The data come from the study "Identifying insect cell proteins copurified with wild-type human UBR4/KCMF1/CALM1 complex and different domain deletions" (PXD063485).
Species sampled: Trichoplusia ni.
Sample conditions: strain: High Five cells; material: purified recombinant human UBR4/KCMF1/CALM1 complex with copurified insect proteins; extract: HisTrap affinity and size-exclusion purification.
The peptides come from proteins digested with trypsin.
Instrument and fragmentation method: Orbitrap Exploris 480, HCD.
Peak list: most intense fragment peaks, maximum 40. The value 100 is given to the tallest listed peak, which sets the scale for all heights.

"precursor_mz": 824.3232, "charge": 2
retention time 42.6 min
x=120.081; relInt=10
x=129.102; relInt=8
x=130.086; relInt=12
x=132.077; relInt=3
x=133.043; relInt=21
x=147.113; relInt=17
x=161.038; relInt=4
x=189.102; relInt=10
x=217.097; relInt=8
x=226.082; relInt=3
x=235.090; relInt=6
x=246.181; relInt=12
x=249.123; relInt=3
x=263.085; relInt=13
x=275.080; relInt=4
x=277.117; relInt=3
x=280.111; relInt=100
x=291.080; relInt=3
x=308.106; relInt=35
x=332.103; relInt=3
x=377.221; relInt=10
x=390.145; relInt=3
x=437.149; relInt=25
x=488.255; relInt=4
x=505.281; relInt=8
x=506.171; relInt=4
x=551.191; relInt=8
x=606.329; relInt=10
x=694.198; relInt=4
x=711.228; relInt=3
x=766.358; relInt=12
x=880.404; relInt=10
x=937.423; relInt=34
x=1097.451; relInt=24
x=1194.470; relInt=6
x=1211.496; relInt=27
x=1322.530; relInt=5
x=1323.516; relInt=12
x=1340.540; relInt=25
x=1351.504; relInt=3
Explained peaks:
y1 147.113
y2 246.181
y3 377.221
y4 505.281
y5 606.329
y6 766.358
y7 880.404
y8 937.423
y9 1097.451
y10 1211.496
y11 1340.540
b2 308.106
b3 437.149
b4 551.191
b5 711.228
y1-H2O 129.102
y1-NH3 130.086
y4-NH3 488.255
y10-NH3 1194.470
y11-H2O 1322.530
y11-NH3 1323.516
b5-NH3 694.198
a1 133.043
a2 280.111
int(FE-CO) 249.123
int(NC(+57.02)) 275.080
int(FE) 277.117
int(NC(+57.02)G) 332.103
int(C(+57.02)TQ) 390.145
imm F 120.081
Call: C(+57.02)FENC(+57.02)GNC(+57.02)TQMVK - firm, 99%
Mods: carbamidomethylation on C1, carbamidomethylation on C5 and carbamidomethylation on C8; Calculated monoisotopic mass: 1646.6310 Da; Mass error: +0.5 ppm; Cleavages seen: 11 of 12; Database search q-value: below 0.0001; Source protein: NFX1-type zinc finger-containing protein 1-like (LOC113498514, A0A7E5W1E6); Position in protein: 1431-1443; Protein's organism: Trichoplusia ni; Residues whose order the peaks leave open: C1-F2